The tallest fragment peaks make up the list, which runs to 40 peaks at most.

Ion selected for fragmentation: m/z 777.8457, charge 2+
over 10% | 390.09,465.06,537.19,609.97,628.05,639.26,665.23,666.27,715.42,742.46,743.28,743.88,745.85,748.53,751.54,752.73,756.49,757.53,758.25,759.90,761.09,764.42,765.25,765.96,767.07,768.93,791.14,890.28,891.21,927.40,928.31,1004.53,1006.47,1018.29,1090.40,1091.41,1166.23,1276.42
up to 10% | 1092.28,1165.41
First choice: DYGEYYVQFGSAR - firm, 99%
Error: -1.2 ppm
Bond coverage: 7 of 12
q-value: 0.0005
Neutral mass: 1553.677 Da
Order not shown by the fragments: D1-Y2, G3-E4, G10-R13
Fragment annotation: 390.09 = y4, 465.06 = b4, 537.19 = y5, 628.05 = b5, 639.26 = y11^2, 665.23 = y6, 666.27 = y6 iso1, 764.42 = y7, 768.93 = prec-H2O^2, 791.14 = b6, 890.28 = b7, 891.21 = b7 iso1, 927.40 = y8, 1018.29 = b8, 1090.40 = y9, 1091.41 = y9 iso1, 1165.41 = b9, 1276.42 = y11

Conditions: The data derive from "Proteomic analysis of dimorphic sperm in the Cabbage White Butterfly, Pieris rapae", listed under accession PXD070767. The sample analysed here came from Pieris rapae rapae. Sample details: health: wild-caught adult male. Protease for the digest: trypsin. Fragment spectra were generated by CID and measured on Orbitrap Fusion Lumos. Fragment masses are of low resolution, good to about 0.5 m/z.